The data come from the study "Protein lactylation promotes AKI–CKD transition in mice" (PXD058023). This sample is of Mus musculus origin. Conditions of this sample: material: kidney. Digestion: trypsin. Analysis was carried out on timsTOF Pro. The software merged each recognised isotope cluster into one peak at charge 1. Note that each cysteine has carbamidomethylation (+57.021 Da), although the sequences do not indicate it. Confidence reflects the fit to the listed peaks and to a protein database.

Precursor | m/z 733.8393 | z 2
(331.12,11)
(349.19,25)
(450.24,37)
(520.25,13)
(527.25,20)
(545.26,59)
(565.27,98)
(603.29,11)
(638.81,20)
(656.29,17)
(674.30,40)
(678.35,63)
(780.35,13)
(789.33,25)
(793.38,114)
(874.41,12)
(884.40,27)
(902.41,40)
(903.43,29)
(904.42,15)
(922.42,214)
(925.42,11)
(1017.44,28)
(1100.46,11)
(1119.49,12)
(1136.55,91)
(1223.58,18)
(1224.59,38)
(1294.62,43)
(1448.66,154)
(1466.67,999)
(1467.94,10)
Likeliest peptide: GDASK(hib)EDIDTAMK
Estimated probability: 90%
Mods: hydroxyisobutyrylation on K5 | Mass error: +2.3 ppm | Share of listed intensity explained: 87% | Bond coverage: 9 of 12 | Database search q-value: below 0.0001 | Source protein: Hydroxyacyl-coenzyme A dehydrogenase, mitochondrial (Hadh, Q61425)
Fragment assignments: 349.19 -> y3 | 450.24 -> y4 | 565.27 -> y5 | 678.35 -> y6 | 793.38 -> y7 | 922.42 -> y8 | 1136.55 -> y9 | 1223.58 -> y10 | 1294.62 -> y11 | 331.12 -> b4 | 545.26 -> b5 | 674.30 -> b6 | 789.33 -> b7 | 902.41 -> b8 | 1017.44 -> b9 | 904.42 -> y8-H2O | 603.29 -> y10-H2O++ | 638.81 -> y11-H2O++ | 527.25 -> b5-H2O | 656.29 -> b6-H2O | 884.40 -> b8-H2O | 1466.67 -> precursor